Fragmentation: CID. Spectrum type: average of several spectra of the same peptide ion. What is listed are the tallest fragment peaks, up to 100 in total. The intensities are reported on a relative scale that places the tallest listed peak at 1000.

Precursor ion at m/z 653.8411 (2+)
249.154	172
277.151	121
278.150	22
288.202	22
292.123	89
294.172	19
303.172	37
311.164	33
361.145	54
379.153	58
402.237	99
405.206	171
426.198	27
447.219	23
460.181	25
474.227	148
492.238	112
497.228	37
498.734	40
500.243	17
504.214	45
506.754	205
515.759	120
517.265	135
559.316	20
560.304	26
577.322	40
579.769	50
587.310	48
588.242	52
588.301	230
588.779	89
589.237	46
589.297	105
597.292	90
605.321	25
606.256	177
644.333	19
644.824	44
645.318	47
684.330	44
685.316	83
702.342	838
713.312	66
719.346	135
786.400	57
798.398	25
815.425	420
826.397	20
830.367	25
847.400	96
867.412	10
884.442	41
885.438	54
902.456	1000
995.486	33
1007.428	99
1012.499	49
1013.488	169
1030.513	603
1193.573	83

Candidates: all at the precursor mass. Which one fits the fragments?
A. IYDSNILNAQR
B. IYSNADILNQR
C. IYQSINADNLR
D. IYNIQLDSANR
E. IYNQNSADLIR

C, i.e. IYQSINADNLR. Matches (b and y ions) = 6 for A, 6 for B, 15 for C, 6 for D and 7 for E.

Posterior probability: 0.99
Fragment matches: 902.456 y8, 702.342 y6, 1030.513 y9, 815.425 y7, 588.301 y5, 506.754 y9-H2O++, 249.154 a2, 405.206 b3, 1013.488 y9-NH3, 474.227 b4-H2O, 517.265 y4, 277.151 b2, 515.759 y9++, 492.238 b4, 589.297 y5 isotope, 402.237 y3, 597.292 y10++, 588.779 y10-NH3++, 292.123 int. YQ, 685.316 y6-NH3, 1193.573 y10, 379.153 int. YQS, 361.145 int. YQS-H2O, 1012.499 y9-H2O, 587.310 b5-H2O, 645.318 parent-NH3++, 684.330 y6-H2O, 644.824 parent-H2O++, 884.442 y8-H2O, 577.322 a5, 798.398 y7-NH3, 605.321 b5, 288.202 y2, 278.150 b2 isotope, 500.243 y4-NH3